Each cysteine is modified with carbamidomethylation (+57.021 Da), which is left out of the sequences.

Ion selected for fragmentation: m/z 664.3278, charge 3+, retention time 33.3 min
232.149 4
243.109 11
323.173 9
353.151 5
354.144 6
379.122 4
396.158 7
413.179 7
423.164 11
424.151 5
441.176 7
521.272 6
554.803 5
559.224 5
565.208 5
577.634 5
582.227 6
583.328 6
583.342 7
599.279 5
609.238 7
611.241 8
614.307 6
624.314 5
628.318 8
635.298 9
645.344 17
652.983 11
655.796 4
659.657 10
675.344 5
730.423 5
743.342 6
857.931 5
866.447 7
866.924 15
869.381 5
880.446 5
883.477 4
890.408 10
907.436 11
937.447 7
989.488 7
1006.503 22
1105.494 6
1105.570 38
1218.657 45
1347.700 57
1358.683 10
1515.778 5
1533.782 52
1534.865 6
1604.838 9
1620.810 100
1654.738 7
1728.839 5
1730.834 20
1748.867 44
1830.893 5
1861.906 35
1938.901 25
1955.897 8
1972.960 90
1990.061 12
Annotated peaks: 645.344 is y5, 323.173 is y5++, 907.436 is y7 +FD, 1006.503 is y8 +V, 1105.570 is y9 +V, 1218.657 is y10 +I, 1347.700 is y11 +E, 1533.782 is y12 +W, 1620.810 is y13 +S, 1748.867 is y14 +Q, 243.109 is b2 +QN, 628.318 is y5-NH3, 743.342 is y6-NH3, 890.408 is y7-NH3, 1515.778 is y12-H2O, 354.144 is b3-NH3, 441.176 is b4-NH3, 869.381 is b7-NH3
Best candidate: QNQSWEIVVFDEQGRR, 99%
Modified residues: none | Formula: C86H131N27O28 | Precursor error: -2.1 ppm | Bonds covered: 9 of 15 | Source protein: Proofreading thioesterase EntH (entH, P0A8Y8) | Position in protein: 110-125 | Observed mass: 1989.962 Da | Residues whose order the peaks leave open: Q1-N2, F10-D11, E12-R16

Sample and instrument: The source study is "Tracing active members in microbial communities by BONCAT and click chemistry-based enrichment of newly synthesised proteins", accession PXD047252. Species in the dataset: Saccharomyces cerevisiae and Escherichia coli str. K-12 substr. W3110. The study develops a workflow to enrich newly synthesised proteins labelled by BONCAT (azidohomoalanine) using click chemistry and streptavidin affinity capture for metaproteomics. It was tested on a mixture of AHA-labelled E. coli shifted from glucose to lactose and unlabelled yeast. It was then applied to a laboratory biogas reactor community shifted from glucose to ethanol. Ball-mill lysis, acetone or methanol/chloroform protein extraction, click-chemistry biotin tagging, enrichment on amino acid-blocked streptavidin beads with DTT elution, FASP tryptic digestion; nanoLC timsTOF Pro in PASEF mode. Recorded for this sample: extract: newly synthesised protein eluate (amino acid-blocked streptavidin beads). Digested with trypsin. Acquisition instrument: Bruker Daltonics timsTOF series.